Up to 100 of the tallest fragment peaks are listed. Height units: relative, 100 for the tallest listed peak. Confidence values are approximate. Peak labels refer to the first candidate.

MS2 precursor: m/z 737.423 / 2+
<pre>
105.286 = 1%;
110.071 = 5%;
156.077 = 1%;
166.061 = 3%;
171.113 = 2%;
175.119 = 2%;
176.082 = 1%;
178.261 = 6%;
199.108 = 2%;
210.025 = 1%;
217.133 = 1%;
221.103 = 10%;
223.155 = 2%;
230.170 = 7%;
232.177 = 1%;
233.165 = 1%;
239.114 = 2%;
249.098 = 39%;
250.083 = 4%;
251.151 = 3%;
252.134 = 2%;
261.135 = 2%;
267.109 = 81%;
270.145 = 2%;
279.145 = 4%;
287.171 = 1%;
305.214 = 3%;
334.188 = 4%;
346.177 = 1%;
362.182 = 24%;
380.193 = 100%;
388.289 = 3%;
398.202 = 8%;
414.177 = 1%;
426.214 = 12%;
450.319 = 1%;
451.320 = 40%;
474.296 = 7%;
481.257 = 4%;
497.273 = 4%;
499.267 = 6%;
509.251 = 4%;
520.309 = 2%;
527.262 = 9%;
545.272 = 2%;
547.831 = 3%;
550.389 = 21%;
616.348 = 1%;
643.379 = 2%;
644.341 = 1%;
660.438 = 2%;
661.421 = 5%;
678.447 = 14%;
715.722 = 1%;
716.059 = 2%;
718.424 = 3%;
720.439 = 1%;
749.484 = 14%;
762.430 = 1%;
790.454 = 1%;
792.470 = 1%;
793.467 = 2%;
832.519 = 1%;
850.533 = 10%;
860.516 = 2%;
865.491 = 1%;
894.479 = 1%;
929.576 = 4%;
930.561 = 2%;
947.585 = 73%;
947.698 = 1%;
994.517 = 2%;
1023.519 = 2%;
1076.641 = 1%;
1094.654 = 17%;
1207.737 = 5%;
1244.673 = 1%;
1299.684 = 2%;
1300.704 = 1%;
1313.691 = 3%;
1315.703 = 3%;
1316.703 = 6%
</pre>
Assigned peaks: [(451.32, "y1 +K[TMTpro]"), (550.39, "y2 +V"), (678.45, "y3 +Q"), (749.48, "y4 +A"), (850.53, "y5 +T"), (947.59, "y6 +P"), (474.30, "y6++"), (1094.65, "y7 +F"), (547.83, "y7++"), (1207.74, "y8 +L"), (267.11, "b2 +EH"), (380.19, "b3 +L"), (527.26, "b4 +F"), (1023.52, "b9"), (660.44, "y3-H2O"), (661.42, "y3-NH3"), (832.52, "y5-H2O"), (929.58, "y6-H2O"), (930.56, "y6-NH3"), (1076.64, "y7-H2O"), (249.10, "b2-H2O"), (362.18, "b3-H2O"), (509.25, "b4-H2O"), (239.11, "a2"), (499.27, "a4"), (171.11, "int PT-CO"), (199.11, "int PT"), (223.16, "int HL-CO"), (251.15, "int HL"), (252.13, "int PTA-H2O"), (270.15, "int PTA"), (346.18, "int FPT"), (398.20, "int PTAQ"), (497.27, "int PTAQV"), (110.07, "immonium H"), (305.21, "cleaved tag")]
Sequence: EHLFPTAQVK[TMTpro] - 99%
PTMs: a TMTpro tag on K10 | Molecular formula: C62[13C]7H109N15[15N]2O18 | Share of listed intensity explained: 81% | Bond coverage: 8 of 9 | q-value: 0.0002 | From protein: Short-chain specific acyl-CoA dehydrogenase, mitochondrial (Acads, Q07417) | Protein's organism: Mus musculus | Residues whose order the peaks leave open: E1-H2

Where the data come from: Material from Mus musculus was analysed. The sample: material: heart. Proteins were cut into peptides with trypsin. The instrument in this experiment was Orbitrap Fusion Lumos; ions were fragmented by HCD.